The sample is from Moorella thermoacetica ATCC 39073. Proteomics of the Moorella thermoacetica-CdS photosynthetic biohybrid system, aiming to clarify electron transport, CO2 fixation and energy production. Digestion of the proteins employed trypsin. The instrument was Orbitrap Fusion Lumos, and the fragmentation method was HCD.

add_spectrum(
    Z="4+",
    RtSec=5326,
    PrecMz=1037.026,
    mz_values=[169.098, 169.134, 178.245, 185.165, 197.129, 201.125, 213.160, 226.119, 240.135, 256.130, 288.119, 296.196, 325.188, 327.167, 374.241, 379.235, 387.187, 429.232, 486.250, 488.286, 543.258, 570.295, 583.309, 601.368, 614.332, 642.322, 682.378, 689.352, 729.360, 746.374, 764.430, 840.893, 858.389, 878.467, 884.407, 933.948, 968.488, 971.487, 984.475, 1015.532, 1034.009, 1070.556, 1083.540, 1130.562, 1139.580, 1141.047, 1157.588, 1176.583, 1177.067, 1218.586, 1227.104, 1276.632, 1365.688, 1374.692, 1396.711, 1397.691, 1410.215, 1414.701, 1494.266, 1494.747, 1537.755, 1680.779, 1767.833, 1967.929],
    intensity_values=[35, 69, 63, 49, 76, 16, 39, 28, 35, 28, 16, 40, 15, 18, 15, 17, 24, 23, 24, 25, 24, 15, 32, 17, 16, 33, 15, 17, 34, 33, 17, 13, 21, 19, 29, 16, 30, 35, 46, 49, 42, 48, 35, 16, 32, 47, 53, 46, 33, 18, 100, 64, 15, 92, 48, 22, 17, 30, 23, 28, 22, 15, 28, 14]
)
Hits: {"LVTDPYGPQVSPAAPVVTADVVTVSHEHFDHNYLNNIK as its M+1 isotope": 0.90}
Modifications: none
Elemental formula: C187H283N49O58
Calculated mass: 4143.0702 Da
Share of listed intensity explained: 84%
Bond coverage: 27 of 37
Measured neutral mass: 4144.075 Da (M+1 peak)
Ion assignments: y3 at 374.241 | y4 at 488.286 | y5 at 601.368 | y6 at 764.430 | y7 at 878.467 | y8 at 1015.532 | y9 at 1130.562 | y11 at 1414.701 | y13 at 1680.779 | y13^2 at 840.893 | y14 at 1767.833 | y14^2 at 884.407 | y15^2 at 933.948 | y16 at 1967.929 | y16^2 at 984.475 | y17^2 at 1034.009 | y18^2 at 1083.540 | y19^2 at 1141.047 | y20^2 at 1176.583 | y21^2 at 1227.104 | y22^2 at 1276.632 | y24^2 at 1374.692 | y25^2 at 1410.215 | y27^2 at 1494.266 | y28^2 at 1537.755 | b2 at 213.160 | b4 at 429.232 | b6 at 689.352 | b7 at 746.374 | b9 at 971.487 | b10 at 1070.556 | b11 at 1157.588 | b14 at 1396.711 | b27^2 at 1365.688 | y21-17^2 at 1218.586 | b3-18 at 296.196 | b11-18 at 1139.580 | a2 at 185.165 | internal PA at 169.098 | internal PV-28 at 169.134 | internal PV at 197.129 | internal VT at 201.125 | internal PQ at 226.119 | internal PAA at 240.135 | internal SPA at 256.130 | internal TAD at 288.119 | internal PQV at 325.188 | internal SPAA at 327.167 | internal VTAD at 387.187 | internal PYGPQ at 543.258 | internal PVVTAD at 583.309 | internal PYGPQV at 642.322